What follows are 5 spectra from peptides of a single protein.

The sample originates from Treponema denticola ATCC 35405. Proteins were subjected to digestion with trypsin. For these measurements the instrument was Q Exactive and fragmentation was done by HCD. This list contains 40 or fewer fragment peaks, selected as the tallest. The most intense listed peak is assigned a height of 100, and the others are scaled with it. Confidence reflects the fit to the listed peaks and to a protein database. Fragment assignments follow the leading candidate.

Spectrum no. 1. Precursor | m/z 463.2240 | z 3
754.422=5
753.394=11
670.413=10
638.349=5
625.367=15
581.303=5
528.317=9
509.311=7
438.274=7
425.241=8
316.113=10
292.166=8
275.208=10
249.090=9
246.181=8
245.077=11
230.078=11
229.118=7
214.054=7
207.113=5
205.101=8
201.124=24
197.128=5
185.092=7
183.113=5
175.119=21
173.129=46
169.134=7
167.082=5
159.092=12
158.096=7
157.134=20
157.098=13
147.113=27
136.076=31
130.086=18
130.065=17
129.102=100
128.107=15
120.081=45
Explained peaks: 147.113 = y1 +K | 275.208 = y2 +K | 438.274 = y3 +Y | 509.311 = y4 +A | 638.349 = y5 +E | 201.124 = b2 +VT | 129.102 = y1-18 | 130.086 = y1-17 | 183.113 = b2-18 | 173.129 = a2 | 316.113 = internal DEA | 136.076 = imm. Y | 159.092 = imm. W
Suggested sequence: VTM[Oxidation]TWDEAYKK [99%]

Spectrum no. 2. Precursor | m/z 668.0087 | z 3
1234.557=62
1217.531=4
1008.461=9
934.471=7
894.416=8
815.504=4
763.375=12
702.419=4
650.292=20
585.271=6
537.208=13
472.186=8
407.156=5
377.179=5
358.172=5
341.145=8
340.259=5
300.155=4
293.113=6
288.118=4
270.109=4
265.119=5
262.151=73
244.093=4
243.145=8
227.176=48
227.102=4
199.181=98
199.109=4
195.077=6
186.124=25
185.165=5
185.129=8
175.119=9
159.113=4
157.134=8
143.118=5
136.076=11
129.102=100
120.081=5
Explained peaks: 175.119 = y1 +R | 262.151 = y2 +S | 377.179 = y3 +D | 537.208 = y4 +C[Carbamidomethyl] | 650.292 = y5 +I | 763.375 = y6 +I | 894.416 = y7 +M | 1008.461 = y8 +N | 1234.557 = y10 +PE | 227.176 = b2 +LI | 340.259 = b3 +L | 1217.531 = y10-17 | 199.181 = a2 | 157.134 = internal LA-28 | 185.129 = internal LA | 186.124 = internal GK | 199.109 = internal PE-28 | 227.102 = internal PE | 243.145 = internal GGK | 244.093 = internal EN | 300.155 = internal LAD | 341.145 = internal PEN | 358.172 = internal DGGK | 472.186 = internal PENM | 585.271 = internal PENMI
Suggested sequence: LILADGGKPENMIIC[Carbamidomethyl]DSR [99%]

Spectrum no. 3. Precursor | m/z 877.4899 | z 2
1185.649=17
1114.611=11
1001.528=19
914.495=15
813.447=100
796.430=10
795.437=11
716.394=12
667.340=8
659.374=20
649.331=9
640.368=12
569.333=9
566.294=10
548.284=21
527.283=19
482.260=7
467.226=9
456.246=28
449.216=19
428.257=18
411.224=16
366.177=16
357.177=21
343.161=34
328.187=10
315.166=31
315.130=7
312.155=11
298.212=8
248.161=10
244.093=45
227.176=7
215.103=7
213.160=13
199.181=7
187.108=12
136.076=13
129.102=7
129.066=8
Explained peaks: 248.161 = y2 +TK | 659.374 = y6 | 716.394 = y7 +G | 813.447 = y8 +P | 914.495 = y9 +T | 1001.528 = y10 +S | 1114.611 = y11 +L | 1185.649 = y12 +A | 129.066 = b2 +GA | 244.093 = b3 +D | 343.161 = b4 +V | 456.246 = b5 +L | 569.333 = b6 +I | 640.368 = b7 +A | 129.102 = y1-18 | 795.437 = y8-18 | 315.166 = a4 | 187.108 = internal DV-28 | 199.181 = internal LI-28 | 213.160 = internal VL | 215.103 = internal DV | 227.176 = internal LI | 298.212 = internal LIA | 328.187 = internal DVL | 366.177 = internal PGPN | 467.226 = internal PGPNT | 566.294 = internal PGPNTV
Suggested sequence: GADVLIALSTPGPNTVTK [99%]

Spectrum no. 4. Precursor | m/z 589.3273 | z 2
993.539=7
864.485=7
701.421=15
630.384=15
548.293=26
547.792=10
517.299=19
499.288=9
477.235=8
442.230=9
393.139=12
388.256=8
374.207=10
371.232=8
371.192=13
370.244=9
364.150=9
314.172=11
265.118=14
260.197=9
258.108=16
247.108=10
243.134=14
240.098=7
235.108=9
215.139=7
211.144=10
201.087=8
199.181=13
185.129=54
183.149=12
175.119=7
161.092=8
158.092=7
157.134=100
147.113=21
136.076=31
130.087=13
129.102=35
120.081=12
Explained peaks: 147.113 = y1 +K | 260.197 = y2 +I | 388.256 = y3 +Q | 517.299 = y4 +E | 630.384 = y5 +I | 701.421 = y6 +A | 864.485 = y7 +Y | 185.129 = b2 +AL | 314.172 = b3 +E | 477.235 = b4 +Y | 129.102 = y1-18 | 130.087 = y1-17 | 370.244 = y3-18 | 371.232 = y3-17 | 499.288 = y4-18 | 157.134 = a2 | 215.139 = internal LE-28 | 235.108 = internal YA | 240.098 = internal EQ-18 | 243.134 = internal LE | 258.108 = internal EQ | 364.150 = internal EYA | 371.192 = internal IEQ | 442.230 = internal AIEQ | 136.076 = imm. Y
Suggested sequence: ALEYAIEQIK [99%]

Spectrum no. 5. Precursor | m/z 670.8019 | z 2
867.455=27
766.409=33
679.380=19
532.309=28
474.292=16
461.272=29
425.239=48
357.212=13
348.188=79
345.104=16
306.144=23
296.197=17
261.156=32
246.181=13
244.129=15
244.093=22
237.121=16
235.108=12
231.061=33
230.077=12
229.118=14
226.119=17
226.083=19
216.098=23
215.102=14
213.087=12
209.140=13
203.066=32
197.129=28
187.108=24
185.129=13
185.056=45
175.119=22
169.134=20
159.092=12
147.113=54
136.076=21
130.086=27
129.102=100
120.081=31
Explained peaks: 147.113 = y1 +K | 261.156 = y2 +N | 348.188 = y3 +S | 461.272 = y4 +L | 532.309 = y5 +A | 679.380 = y6 +F | 766.409 = y7 +S | 867.455 = y8 +T | 231.061 = b2 +DD | 345.104 = b3 +N | 129.102 = y1-18 | 130.086 = y1-17 | 244.129 = y2-17 | 203.066 = a2 | 185.129 = internal AL | 216.098 = internal NE-28 | 226.083 = internal NE-18 | 230.077 = internal DN | 235.108 = internal SF | 244.093 = internal NE | 306.144 = internal SFA | 120.081 = imm. F
Suggested sequence: DDNETSFALSNK [99%]

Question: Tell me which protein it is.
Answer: Malate dehydrogenase (TDE_2446, Q73JN6).

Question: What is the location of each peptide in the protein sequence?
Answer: DDNETSFALSNK (71-82), LILADGGKPENMIICDSR (240-257), GADVLIALSTPGPNTVTK (297-314), VTMTWDEAYKK (436-446), ALEYAIEQIK (478-487).

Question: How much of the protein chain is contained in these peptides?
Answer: Out of 491 residues, 69; that is 14%.